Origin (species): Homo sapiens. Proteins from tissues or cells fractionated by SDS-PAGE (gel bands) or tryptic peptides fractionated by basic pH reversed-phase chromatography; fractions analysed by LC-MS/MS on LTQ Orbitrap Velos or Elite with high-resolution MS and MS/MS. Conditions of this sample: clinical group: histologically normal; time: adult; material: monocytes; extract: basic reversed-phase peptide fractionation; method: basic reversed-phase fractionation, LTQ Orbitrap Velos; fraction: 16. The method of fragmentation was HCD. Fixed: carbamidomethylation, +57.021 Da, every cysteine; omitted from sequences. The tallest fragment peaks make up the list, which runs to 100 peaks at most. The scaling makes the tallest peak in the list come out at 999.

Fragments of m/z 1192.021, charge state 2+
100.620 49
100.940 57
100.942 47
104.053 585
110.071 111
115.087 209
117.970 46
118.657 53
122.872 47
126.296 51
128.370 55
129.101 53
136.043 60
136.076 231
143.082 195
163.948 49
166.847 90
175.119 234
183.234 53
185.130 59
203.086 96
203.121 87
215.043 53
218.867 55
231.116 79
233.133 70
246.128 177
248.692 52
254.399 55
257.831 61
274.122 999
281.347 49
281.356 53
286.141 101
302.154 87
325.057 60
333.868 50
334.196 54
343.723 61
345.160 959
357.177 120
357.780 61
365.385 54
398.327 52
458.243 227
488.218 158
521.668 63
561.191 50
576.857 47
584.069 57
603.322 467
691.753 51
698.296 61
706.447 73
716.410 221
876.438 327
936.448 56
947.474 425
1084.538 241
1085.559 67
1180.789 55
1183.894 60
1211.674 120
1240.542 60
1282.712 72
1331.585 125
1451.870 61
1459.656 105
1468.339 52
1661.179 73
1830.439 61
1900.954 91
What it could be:
- [+43.0058]-VMALGDYMGASCHACIGGTNVR - confident, 99%
Backbone bonds with an ion: 12 of 21
Protein: Eukaryotic initiation factor 4A-I (EIF4A1, P60842)
Organism: Homo sapiens
Precursor neutral mass: 2382.027 Da
Order not fixed by the main ion series: G5-M8, G9-A10, S11-C12, G17-V21
Interpreted peaks:
imm(M): 104.053
imm(H): 110.071
a1: 115.087
imm(Y): 136.076
b1: 143.082
y1: 175.119
int AL: 185.130
int MA: 203.086
a2: 246.128
b2: 274.122
int LGD: 286.141
b3: 345.160
int ALGD: 357.177
b4: 458.243
y6: 603.322
y7: 716.410
y8: 876.438
y9: 947.474
y10: 1084.538
y12: 1331.585
y14: 1459.656